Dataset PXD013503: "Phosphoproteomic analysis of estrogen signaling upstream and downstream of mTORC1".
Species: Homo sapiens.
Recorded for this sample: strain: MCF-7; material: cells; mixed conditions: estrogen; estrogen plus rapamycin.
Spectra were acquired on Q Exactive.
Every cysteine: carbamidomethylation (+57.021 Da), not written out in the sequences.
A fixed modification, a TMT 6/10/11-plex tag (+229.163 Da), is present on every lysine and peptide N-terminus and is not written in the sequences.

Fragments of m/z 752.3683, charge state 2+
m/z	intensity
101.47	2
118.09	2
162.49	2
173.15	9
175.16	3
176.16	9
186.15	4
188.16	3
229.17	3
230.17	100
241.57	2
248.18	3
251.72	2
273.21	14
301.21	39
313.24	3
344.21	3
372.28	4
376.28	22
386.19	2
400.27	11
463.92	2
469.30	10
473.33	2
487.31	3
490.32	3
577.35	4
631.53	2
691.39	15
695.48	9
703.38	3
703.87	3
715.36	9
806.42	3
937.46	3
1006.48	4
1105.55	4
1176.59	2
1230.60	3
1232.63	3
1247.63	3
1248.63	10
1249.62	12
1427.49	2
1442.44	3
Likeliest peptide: AVS(ph)MDNSNK (prob. 0.99)
Modifications: phosphorylation on S3; Formula: C53[13C]8H105N14[15N]2O23PS; Intensity explained: 70%; From protein: Forkhead box protein O3 (FOXO3, O43524); Species: Homo sapiens; Measured neutral mass: 1502.722 Da; Order taken from the database: none
Peaks accounted for:
  230.17 intact tag
  273.21 a1
  301.21 b1
  372.28 a2
  376.28 y1
  400.27 b2
  469.30 b3-H3PO4
  490.32 y2
  577.35 y3
  691.39 y4
  703.38 prec-H3PO4^2
  703.87 prec-H3PO4^2 iso1
  715.36 b5-H3PO4
  806.42 y5
  937.46 y6
  1006.48 y7-H3PO4
  1105.55 y8-H3PO4